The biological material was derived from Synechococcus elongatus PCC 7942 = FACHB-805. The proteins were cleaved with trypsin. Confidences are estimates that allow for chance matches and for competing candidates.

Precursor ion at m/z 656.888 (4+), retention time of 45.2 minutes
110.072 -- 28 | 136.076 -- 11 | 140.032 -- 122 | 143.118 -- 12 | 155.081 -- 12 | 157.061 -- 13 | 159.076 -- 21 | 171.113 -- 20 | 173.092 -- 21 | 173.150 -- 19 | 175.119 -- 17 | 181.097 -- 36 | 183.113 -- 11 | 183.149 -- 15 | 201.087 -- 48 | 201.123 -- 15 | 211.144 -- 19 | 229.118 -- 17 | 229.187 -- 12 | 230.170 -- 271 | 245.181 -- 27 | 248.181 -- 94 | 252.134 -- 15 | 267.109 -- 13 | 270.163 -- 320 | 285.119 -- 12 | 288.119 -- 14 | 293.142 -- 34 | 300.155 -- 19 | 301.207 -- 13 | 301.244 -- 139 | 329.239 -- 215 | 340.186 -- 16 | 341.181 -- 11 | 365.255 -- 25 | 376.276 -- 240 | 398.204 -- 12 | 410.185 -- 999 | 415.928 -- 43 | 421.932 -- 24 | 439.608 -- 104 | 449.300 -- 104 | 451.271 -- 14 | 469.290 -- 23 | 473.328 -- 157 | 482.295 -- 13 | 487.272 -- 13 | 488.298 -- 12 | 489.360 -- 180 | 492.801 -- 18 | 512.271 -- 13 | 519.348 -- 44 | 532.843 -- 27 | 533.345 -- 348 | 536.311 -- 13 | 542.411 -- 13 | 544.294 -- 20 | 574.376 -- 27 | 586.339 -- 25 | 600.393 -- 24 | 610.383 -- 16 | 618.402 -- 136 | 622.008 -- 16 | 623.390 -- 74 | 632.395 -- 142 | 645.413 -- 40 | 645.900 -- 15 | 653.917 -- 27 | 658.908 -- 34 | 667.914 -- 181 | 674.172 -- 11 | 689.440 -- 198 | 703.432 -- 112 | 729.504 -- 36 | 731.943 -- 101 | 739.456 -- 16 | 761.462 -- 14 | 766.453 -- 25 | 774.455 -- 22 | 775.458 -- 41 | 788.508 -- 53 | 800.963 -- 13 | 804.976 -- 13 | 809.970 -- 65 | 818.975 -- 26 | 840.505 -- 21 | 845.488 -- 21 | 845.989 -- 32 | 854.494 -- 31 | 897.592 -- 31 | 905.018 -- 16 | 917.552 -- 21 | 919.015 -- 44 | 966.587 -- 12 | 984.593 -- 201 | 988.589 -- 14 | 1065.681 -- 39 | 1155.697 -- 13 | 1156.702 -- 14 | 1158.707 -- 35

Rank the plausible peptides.
#1 (tmt)-AAK(tmt)PAPAPTAAGSSAEVAELK(tmt): secure

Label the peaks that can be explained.
b7²⁺ 533.35
intact tag 230.17
y1 376.28
y4 689.44
b10²⁺ 667.91
y2 489.36
b9²⁺ 632.40
y3 618.40
b11²⁺ 703.43
b5²⁺ 449.30
b12²⁺ 731.94
b9-H2O²⁺ 623.39
b14-H2O²⁺ 809.97
y5 788.51
b16²⁺ 919.02
b13²⁺ 775.46
b7 1065.68
b3 729.50
b10-H2O²⁺ 658.91
b15-H2O²⁺ iso1 845.99
b5 897.59
b15²⁺ 854.49
y2²⁺ 245.18
b14²⁺ 818.98
b13-H2O²⁺ 766.45
b3²⁺ 365.26
y3-H2O 600.39
y6 917.55
b15-H2O²⁺ 845.49
internal AEV 300.16
internal SAE 288.12
y7 988.59
b1 301.21
internal PTAAG 398.20
internal APTA 341.18
Probably co-isolated: (tmt)-VPLEATPK(tmt), charge 2, m/z 656.92; its peaks: y2 473.33, y3 574.38, y4 645.41, b5 739.46, y5 774.46, b6 840.51, y7 984.59